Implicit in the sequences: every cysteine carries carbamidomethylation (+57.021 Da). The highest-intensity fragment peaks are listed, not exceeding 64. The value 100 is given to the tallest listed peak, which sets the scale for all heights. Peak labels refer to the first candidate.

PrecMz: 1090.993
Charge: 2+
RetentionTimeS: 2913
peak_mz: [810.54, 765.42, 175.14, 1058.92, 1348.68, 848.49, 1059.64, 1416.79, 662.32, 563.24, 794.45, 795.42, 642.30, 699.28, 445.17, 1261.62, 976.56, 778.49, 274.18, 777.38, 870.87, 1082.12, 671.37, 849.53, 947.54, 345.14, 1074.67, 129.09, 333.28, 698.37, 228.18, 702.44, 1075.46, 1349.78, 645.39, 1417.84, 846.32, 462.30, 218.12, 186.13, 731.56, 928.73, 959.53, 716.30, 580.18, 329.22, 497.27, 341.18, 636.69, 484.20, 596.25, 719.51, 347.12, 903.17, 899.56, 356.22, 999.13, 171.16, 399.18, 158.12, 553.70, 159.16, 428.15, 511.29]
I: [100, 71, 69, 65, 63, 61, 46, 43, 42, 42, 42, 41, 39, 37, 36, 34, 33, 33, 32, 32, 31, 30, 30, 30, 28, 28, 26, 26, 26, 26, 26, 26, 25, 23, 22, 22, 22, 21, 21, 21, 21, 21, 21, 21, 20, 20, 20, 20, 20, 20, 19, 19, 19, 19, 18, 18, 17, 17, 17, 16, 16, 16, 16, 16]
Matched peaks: 218.12 y2 +AK; 347.12 y3 +E; 462.30 y4 +D; 563.24 y5 +T; 662.32 y6 +V; 777.38 y7 +D; 848.49 y8 +A; 976.56 y9 +Q; 1261.62 y12 +GEV; 1348.68 y13 +S; 445.17 b5; 129.09 y1-H2O; 329.22 y3-H2O; 645.39 y6-NH3; 428.15 b5-NH3; 716.30 b8-H2O; 959.53 b11-H2O or y9-NH3; 1082.12 prec-H2O++; 849.53 y8 13C; 1349.78 y13 13C
Best candidate: SGANDSTTVSGEVQADVTDEAK - high
Theoretical neutral mass: 2179.9717 Da; Explained intensity: 32%; Bond coverage: 11 of 21; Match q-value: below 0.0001; Protein match: Acetyl-/propionyl-coenzyme A carboxylase AccE5 (MSMEI_1768, I7F9I8); Residues: 2-23; Species: Mycolicibacterium smegmatis; Measured neutral mass: 2179.971 Da; Residues whose order the peaks leave open: S1-D5, S6-V9, G11-V13, A21-K22

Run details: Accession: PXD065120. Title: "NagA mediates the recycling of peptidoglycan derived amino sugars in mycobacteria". Sample organism: Mycolicibacterium smegmatis. Recorded for this sample: material: whole cells; medium: Middlebrook 7H9; time: mid-exponential phase (OD600 0.8); genotype: wild type. The protease used was trypsin. Recorded on Orbitrap Fusion. Fragment m/z values are accurate only to about 0.5.